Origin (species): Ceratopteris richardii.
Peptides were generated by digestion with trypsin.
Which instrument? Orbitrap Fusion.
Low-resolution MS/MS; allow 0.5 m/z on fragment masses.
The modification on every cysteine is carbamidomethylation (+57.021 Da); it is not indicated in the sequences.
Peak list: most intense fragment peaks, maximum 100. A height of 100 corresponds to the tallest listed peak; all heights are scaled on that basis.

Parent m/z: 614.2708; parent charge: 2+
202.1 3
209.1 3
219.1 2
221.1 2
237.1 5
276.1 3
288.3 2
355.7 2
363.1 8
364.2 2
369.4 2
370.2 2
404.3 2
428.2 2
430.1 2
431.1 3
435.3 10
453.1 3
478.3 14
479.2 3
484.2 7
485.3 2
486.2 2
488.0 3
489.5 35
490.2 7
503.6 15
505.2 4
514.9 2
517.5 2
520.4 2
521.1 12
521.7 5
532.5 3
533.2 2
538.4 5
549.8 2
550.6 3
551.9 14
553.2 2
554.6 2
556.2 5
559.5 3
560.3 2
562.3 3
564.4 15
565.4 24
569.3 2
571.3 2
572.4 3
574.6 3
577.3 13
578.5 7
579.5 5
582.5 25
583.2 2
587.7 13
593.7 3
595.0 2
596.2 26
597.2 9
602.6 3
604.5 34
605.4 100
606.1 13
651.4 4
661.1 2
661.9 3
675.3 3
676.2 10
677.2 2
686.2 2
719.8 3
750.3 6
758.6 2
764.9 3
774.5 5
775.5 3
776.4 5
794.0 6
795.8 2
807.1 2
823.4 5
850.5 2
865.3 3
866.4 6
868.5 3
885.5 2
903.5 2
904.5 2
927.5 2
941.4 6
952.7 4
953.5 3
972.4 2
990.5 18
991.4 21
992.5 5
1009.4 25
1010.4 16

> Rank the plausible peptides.
* AM(+15.99)GEM(+15.99)VVDSTR, probability 99%

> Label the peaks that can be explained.
363.1	y_3
364.2	y_3 isotope
478.3	y_4
479.2	y_4 isotope
551.9	b_5
577.3	y_5
605.4	precursor-H2O++
676.2	y_6
677.2	y_6 isotope
750.3	b_7
823.4	y_7
865.3	b_8
991.4	y_9-H2O
1009.4	y_9
1010.4	y_9 isotope